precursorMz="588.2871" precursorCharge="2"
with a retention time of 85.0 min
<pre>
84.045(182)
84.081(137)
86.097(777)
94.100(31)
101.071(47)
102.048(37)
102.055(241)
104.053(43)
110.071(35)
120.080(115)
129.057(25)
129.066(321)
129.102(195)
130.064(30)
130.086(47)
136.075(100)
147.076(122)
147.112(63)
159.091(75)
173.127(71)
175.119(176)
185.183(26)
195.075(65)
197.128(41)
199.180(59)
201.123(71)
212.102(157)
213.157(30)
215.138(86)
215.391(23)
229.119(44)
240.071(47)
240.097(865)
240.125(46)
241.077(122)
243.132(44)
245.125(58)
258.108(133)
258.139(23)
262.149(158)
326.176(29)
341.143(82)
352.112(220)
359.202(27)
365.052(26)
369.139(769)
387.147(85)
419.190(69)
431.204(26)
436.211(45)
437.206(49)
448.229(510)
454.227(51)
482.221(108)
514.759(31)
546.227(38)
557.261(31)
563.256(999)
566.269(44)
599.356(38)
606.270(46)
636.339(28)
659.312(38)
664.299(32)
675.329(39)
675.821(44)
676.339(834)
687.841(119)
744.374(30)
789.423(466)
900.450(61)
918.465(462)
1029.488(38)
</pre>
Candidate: EQELIDWSR
Match confidence: secure, 99%
Elemental formula: C51H78N14O18
Error: -1.9 ppm
Matched intensity: 71%
Bond coverage: 7 of 8
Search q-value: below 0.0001
Source protein: Methionyl-tRNA formyltransferase (fmt, A0ABM5LW81)
Precursor neutral mass: 1174.560 Da
Order taken from the database: E1-Q2
Ion assignments: y1 = 175.119; y2 = 262.149; y3 = 448.229; y4 = 563.256; y5 = 676.339; y6 = 789.423; y7 = 918.465; b2 = 258.108; b3 = 387.147; y2-NH3 = 245.125; y3-NH3 = 431.204; y4-NH3 = 546.227; y5-NH3 = 659.312; y7-H2O = 900.450; y8-NH3 = 1029.488; y8-H2O++ = 514.759; b2-H2O = 240.097; b3-H2O = 369.139; b4-H2O = 482.221; a1 = 102.055; int ID-CO = 201.123; int EL-CO = 215.138; int ID = 229.119; int EL = 243.132; imm(E-H2O) = 84.045; imm(L/I) = 86.097; imm(Q) = 101.071; imm(W) = 159.091

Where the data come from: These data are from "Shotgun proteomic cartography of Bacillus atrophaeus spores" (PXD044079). The specimen is from Bacillus atrophaeus ATCC 9372. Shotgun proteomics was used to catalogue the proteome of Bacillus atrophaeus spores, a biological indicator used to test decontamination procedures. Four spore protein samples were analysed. The sample: strain: ATCC 9372; material: spores; extract: SDS-PAGE single band, trypsin digest. Digest: trypsin. Run on Q Exactive HF.